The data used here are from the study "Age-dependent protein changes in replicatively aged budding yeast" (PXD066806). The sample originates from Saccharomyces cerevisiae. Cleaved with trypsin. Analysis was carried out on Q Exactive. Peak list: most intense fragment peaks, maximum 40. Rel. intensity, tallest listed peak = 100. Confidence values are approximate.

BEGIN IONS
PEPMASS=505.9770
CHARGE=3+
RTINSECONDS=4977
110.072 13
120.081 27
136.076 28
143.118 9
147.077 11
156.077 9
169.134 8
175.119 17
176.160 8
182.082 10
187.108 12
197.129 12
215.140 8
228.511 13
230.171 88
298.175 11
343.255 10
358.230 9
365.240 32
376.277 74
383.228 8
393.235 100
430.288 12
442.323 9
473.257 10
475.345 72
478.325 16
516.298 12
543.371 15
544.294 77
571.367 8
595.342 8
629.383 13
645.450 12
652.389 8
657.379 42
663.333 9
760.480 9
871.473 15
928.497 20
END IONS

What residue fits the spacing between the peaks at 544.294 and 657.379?
The peaks are 113.085 apart, matching leucine or isoleucine (L/I) with residue mass 113.084.

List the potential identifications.
[TMT6plex]-QGEIVDGIVK[TMT6plex] (0.99)

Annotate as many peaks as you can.
230.171 intact tag
358.230 b1
376.277 y1
475.345 y2
516.298 a3
544.294 b3
629.383 a4
645.450 y4
657.379 b4
760.480 y5
871.473 b6
928.497 b7

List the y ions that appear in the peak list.
y1, y2, y4 and y5.